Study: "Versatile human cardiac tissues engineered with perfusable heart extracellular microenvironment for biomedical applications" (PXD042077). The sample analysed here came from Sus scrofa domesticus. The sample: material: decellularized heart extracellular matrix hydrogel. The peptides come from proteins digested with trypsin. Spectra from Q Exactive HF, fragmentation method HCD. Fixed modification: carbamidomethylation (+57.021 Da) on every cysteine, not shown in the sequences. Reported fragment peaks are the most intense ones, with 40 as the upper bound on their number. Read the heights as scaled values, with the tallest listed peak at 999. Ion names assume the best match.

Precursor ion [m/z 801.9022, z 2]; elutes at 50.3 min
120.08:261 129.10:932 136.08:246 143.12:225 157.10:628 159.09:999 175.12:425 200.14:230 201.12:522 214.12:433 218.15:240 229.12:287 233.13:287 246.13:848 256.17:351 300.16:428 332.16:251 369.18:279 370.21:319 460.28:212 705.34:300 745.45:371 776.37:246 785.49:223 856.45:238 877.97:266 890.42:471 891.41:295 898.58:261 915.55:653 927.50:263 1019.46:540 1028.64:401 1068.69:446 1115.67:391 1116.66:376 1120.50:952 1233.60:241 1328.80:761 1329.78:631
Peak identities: y9 (1120.50); a1 (129.10); b1 (157.10); y8 (1019.46); y7 (890.42); y1 (175.12); b2 (256.17); b3 (370.21); y5 (705.34); imm F (120.08); y6 (776.37); imm Y (136.08); y10 (1233.60)
Candidate sequences: {"[+43.0058]-IVNLTENAGYYFR": "probable"}
Mods: carbamylation on the N-terminus
Formula: C73H107N19O22
Calculated mass: 1601.7838 Da
Precursor mass error: +3.8 ppm
Share of listed intensity explained: 35%
Cleavages seen: 9 of 12
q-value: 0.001
Observed mass: 1601.790 Da
Residues the ladder does not order: G9-F12